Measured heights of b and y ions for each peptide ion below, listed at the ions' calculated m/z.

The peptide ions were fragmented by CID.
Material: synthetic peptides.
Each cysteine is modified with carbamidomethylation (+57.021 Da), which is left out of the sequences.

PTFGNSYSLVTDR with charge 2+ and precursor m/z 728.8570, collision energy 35
290.146(8) y2+
346.176(3) b3+
391.194(47) y3+
403.198(7) b4+
470.740(2) y8++
490.262(38) y4+
517.241(14) b5+
527.762(2) y9++
556.273(2) y10++
603.346(25) y5+
604.273(9) b6+
629.807(27) y11++
680.331(13) y12++
690.378(79) y6+
767.336(8) b7+
853.441(67) y7+
854.368(15) b8+
940.473(70) y8+
967.452(7) b9+
1054.516(37) y9+
1066.520(18) b10+
1111.538(78) y10+
1167.568(4) b11+
1258.606(100) y11+
1282.595(18) b12+
1359.654(17) y12+

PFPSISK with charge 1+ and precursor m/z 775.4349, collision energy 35
245.128(4) b2+
342.181(1) b3+
347.229(3) y3+
429.213(4) b4+
434.261(2) y4+
531.314(100) y5+
542.297(8) b5+
629.329(8) b6+
678.382(7) y6+

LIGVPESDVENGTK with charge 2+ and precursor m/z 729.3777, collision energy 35
227.175(3) b2+
284.197(5) b3+
383.265(14) b4+
538.249(11) y10++
587.783(1) y11++
616.294(2) y12++
849.395(1) y8+
1075.490(100) y10+
1231.580(7) y12+

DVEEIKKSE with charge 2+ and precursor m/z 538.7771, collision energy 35
215.103(25) b2+
235.092(14) y2+
302.687(3) y5++
344.145(11) b3+
357.687(5) b6++
363.187(23) y3+
367.208(6) y6++
421.735(9) b7++
431.729(67) y7++
465.251(67) b8++
473.188(35) b4+
481.264(100) y8++
491.282(39) y4+
586.272(16) b5+
604.366(36) y5+
714.367(3) b6+
733.409(46) y6+
842.462(29) b7+
862.452(50) y7+
929.494(11) b8+

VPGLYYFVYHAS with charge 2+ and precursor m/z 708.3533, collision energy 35
254.150(2) b3+
314.146(8) y3+
367.234(7) b4+
477.209(12) y4+
525.240(7) y8++
530.297(13) b5+
576.278(17) y5+
581.782(3) y9++
610.293(7) y10++
620.313(100) b10++
655.832(90) b11++
658.819(73) y11++
693.361(38) b6+
723.346(15) y6+
840.429(13) b7+
886.409(37) y7+
939.497(12) b8+
1049.473(38) y8+
1102.561(32) b9+
1162.557(3) y9+
1219.578(15) y10+
1239.620(3) b10+
1316.631(3) y11+

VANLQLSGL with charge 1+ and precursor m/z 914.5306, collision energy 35
285.156(7) b3+
389.239(2) y4+
398.240(19) b4+
517.298(27) y5+
526.298(53) b5+
630.382(14) y6+
639.382(100) b6+
726.414(61) b7+
744.425(17) y7+
783.436(54) b8+

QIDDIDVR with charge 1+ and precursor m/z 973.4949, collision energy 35
274.187(33) y2+
389.214(5) y3+
472.204(4) b4+
502.298(45) y4+
585.288(5) b5+
617.325(100) y5+
700.315(4) b6+
732.352(7) y6+
799.383(8) b7+
845.436(5) y7+